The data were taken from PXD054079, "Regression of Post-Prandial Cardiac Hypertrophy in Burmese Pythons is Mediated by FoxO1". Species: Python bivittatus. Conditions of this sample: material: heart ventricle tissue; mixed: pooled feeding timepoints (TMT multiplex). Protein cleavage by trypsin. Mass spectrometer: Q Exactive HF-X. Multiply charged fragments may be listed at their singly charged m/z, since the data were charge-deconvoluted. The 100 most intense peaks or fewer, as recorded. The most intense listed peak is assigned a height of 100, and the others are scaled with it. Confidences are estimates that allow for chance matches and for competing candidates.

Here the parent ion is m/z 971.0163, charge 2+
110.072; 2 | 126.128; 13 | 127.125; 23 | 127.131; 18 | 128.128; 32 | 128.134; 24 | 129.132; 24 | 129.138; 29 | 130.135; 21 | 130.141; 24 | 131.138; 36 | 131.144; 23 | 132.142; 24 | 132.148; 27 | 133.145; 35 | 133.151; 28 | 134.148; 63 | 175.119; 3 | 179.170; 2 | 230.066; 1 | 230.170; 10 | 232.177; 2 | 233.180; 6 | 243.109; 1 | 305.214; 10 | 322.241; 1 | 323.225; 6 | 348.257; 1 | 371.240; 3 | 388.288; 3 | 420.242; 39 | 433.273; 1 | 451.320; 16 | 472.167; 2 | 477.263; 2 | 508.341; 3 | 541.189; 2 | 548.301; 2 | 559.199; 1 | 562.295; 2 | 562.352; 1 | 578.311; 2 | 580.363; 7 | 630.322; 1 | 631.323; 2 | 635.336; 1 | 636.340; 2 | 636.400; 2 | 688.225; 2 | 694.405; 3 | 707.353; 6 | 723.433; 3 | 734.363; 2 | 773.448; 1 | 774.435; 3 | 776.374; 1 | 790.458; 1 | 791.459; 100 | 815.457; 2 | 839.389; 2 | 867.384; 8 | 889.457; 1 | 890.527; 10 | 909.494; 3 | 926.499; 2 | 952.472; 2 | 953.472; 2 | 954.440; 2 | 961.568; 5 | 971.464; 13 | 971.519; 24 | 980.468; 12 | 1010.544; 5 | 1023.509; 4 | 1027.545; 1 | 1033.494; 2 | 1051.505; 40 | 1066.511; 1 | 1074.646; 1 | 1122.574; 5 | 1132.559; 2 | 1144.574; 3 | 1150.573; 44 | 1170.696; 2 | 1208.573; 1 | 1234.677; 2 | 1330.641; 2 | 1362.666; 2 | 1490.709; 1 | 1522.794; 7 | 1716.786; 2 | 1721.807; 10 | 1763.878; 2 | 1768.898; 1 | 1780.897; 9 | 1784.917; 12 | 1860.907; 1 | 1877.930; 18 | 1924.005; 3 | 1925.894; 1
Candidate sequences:
1. [TMTpro]-DGTEC[Carbamidomethyl]LAVPNEK[TMTpro] [0.99]
Modified residues: a TMTpro tag on the N-terminus, carbamidomethylation on C5 and a TMTpro tag on K12; Molecular formula: C70[13C]14H139N17[15N]4O28S; Error: +0.5 ppm; Precursor neutral mass: 1940.018 Da; Residues the ladder does not order: none
Annotated peaks:
126.128 reporter ion
127.125 reporter ion
127.131 reporter ion
128.128 reporter ion
128.134 reporter ion
129.132 reporter ion
129.138 reporter ion
130.135 reporter ion
130.141 reporter ion
131.138 reporter ion
131.144 reporter ion
132.142 reporter ion
132.148 reporter ion
133.145 reporter ion
133.151 reporter ion
134.148 reporter ion
305.214 cleaved tag
420.242 b1+
451.320 y1+
477.263 b2+
562.352 y2-H2O+
578.311 b3+
580.363 y2+
694.405 y3+
707.353 b4+
773.448 y4-H2O+
774.435 y4-NH3+
791.459 y4+
839.389 a5+
867.384 b5+
890.527 y5+
952.472 a6+
953.472 a6+ isotope
961.568 y6+
980.468 b6+
1023.509 a7+
1033.494 b7-H2O+
1051.505 b7+
1074.646 y7+
1122.574 a8+
1132.559 b8-H2O+
1150.573 b8+
1234.677 y8+
1490.709 b11+